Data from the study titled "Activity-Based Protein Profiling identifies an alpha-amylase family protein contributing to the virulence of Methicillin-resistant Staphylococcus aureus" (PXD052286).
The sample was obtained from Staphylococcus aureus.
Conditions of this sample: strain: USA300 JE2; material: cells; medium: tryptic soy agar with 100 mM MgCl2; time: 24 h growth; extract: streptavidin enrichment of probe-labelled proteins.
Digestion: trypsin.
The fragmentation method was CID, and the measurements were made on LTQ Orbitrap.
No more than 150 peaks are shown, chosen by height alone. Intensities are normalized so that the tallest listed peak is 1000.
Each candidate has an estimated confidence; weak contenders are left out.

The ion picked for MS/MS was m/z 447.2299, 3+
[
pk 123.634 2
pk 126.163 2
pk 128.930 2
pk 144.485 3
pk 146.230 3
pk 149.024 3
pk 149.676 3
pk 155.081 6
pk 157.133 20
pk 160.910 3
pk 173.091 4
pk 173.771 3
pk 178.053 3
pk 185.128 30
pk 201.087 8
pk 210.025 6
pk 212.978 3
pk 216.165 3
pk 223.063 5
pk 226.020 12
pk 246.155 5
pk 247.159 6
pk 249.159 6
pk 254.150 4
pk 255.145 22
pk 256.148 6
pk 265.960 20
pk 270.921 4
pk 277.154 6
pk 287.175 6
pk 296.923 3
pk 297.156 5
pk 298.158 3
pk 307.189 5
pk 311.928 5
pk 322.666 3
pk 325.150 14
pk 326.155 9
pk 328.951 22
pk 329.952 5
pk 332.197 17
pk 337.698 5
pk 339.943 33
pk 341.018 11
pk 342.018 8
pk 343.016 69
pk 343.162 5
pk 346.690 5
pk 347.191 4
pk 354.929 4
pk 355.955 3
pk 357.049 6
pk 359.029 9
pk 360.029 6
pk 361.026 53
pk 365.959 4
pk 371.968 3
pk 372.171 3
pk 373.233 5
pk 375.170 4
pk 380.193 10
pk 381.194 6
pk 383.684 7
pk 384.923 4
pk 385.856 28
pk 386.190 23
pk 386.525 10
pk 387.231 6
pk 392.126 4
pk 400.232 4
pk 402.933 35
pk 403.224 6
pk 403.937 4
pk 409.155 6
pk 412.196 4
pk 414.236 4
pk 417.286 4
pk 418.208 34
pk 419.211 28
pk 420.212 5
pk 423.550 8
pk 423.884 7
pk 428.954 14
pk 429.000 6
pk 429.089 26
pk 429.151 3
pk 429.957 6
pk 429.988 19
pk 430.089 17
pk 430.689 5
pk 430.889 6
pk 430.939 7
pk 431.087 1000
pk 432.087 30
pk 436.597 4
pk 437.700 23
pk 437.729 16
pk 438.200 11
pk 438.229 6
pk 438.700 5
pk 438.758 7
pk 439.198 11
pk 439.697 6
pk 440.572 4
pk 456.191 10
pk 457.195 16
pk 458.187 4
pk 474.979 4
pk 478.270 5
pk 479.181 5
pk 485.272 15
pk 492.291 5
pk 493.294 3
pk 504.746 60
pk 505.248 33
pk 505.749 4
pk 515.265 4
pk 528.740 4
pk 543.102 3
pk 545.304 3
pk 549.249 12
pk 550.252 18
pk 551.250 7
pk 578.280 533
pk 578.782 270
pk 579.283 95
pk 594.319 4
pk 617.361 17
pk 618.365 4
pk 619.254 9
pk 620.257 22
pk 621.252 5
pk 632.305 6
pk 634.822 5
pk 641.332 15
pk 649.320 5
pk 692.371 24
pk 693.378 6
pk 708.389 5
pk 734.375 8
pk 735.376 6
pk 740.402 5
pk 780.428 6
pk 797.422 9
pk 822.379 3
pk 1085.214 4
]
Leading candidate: unidentified
Neutral mass: 1338.668 Da